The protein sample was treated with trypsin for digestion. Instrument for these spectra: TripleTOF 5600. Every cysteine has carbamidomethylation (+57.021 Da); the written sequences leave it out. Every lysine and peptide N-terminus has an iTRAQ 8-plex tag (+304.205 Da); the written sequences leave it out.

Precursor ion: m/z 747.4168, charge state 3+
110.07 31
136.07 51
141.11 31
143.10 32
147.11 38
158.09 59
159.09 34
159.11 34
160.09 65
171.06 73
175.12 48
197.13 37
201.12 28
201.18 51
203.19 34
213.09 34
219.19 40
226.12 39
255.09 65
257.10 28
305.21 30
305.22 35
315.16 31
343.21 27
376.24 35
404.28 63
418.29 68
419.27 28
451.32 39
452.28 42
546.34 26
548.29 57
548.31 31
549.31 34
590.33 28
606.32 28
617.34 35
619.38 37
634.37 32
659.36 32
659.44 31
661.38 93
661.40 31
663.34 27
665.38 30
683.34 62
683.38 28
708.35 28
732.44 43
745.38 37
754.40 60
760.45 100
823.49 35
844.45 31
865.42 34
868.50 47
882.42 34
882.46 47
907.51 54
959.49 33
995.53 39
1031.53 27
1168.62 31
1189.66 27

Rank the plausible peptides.
NEIVFPAGILQAPFYTR
Assignment confidence: confident, 99%

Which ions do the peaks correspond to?
| m/z | ion |
|---|---|
| 136.07 | immonium Y |
| 158.09 | y1-17 |
| 548.31 | b2 |
| 661.38 | b3 |
| 683.34 | y5 |
| 754.40 | y6 |
| 760.45 | b4 |
| 865.42 | y7-17 |
| 882.46 | y7 |
| 907.51 | b5 |
| 995.53 | y8 |

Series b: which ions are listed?
b2, b3, b4 and b5.